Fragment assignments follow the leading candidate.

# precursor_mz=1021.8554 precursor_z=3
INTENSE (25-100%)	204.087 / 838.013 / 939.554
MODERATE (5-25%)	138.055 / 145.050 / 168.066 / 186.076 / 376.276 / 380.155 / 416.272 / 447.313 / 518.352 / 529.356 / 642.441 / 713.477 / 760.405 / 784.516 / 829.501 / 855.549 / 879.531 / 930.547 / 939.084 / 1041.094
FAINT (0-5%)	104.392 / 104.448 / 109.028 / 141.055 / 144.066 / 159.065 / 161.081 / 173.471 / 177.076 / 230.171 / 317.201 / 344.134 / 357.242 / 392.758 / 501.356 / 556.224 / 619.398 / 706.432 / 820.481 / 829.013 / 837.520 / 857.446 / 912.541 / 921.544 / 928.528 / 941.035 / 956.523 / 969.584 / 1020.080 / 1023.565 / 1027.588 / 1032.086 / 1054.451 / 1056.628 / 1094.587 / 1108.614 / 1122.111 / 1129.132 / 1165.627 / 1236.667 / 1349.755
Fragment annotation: 376.276 [y1 +K(tmt)], 447.313 [y2 +A], 518.352 [y3 +A], 619.398 [y4 +T], 706.432 [y5 +S], 820.481 [y6 +N], 317.201 [b1 +(tmt)-S], 416.272 [b2 +V], 529.356 [b3 +I], 642.441 [b4 +I], 713.477 [b5 +A], 784.516 [b6 +A], 855.549 [b7 +A], 1056.628 [b9 +NS], 501.356 [a3], 138.055 [oxonium HexNAc fragment], 144.066 [oxonium HexNAc fragment], 168.066 [oxonium HexNAc-2H2O], 186.076 [oxonium HexNAc-H2O], 204.087 [oxonium HexNAc], 838.013 [Y0(2+)], 939.554 [Y1(2+)], 1041.094 [Y2(2+)], 1122.111 [Y3(2+)], 230.171 [whole tag]
Putative peptide: (tmt)-SVIIAAANSTAAK(tmt) carrying about 1388 Da of N-glycan of unsettled composition, taking the precursor as the M+1 isotope peak 90%
Neutral mass: 3062.544 Da

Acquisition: Sampled organism(s): Chlamydomonas reinhardtii. Cells grown in TAP or nitrogen-free TAP under continuous light at 25 °C; extracellular vesicles isolated from culture medium and proteins analysed by LC-MS/MS on an Orbitrap Fusion. Sample details: material: extracellular vesicles from culture medium. The enzyme used for digestion was trypsin. Instrument: Orbitrap Fusion; fragmentation: HCD.